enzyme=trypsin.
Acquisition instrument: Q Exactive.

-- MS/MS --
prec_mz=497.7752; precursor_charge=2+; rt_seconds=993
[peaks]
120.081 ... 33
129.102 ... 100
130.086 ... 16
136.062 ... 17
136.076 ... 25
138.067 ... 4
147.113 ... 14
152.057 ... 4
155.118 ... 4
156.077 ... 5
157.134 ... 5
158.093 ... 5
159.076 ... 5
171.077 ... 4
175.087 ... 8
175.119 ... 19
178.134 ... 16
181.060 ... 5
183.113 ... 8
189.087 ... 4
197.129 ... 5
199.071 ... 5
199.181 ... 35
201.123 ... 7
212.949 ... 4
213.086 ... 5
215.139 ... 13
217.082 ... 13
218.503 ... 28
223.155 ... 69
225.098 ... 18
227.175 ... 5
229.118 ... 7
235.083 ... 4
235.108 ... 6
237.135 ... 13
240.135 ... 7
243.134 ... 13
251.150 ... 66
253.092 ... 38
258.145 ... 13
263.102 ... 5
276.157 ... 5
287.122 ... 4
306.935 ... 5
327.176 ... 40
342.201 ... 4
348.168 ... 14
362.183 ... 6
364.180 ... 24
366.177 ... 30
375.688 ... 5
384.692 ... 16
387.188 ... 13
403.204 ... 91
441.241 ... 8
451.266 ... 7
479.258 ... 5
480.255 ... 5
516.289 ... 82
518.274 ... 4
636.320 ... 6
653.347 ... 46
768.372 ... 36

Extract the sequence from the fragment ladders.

Precursor m/z 497.7752 at 2+ works out to 993.536 Da neutral mass.

y series, read from the C-terminus, starting from water plus a proton (19.018):
y1 175.119: +156.101 = R
y? 403.204: +228.085 = a gap (could be M + P, or N + N, in either order)
y? 516.289: +113.085 = L/I
y? 653.347: +137.058 = H
y? 768.372: +115.025 = D
From the last y ion up to MH+: 226.17 = perhaps L/I + L/I

b ladder (N-terminus first), start = proton (1.007):
b2 227.175: +226.168 = perhaps L/I + L/I
b3 342.201: +115.026 = D
b4 479.258: +137.057 = H

The steps fix <226.168>DHL<228.085>R, where a mass stands for residues that they leave open. Mass does not tell L from I, so L stands for either.

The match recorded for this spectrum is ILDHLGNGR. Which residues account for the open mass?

226.168: IL, 226.168 by calculation
228.085: GNG, 228.086 by calculation
Calculated mass 993.536 Da; observed 993.536 Da.

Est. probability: 99%
Ions assigned:
mz,ion
175.119,y1
403.204,y4
516.289,y5
653.347,y6
327.176,y6 2+
768.372,y7
384.692,y7 2+
227.175,b2
342.201,b3
479.258,b4
240.135,b4 2+
158.093,y1-NH3
636.320,y6-NH3
375.688,y7-H2O 2+
199.181,a2
451.266,a4
366.177,int(LDH)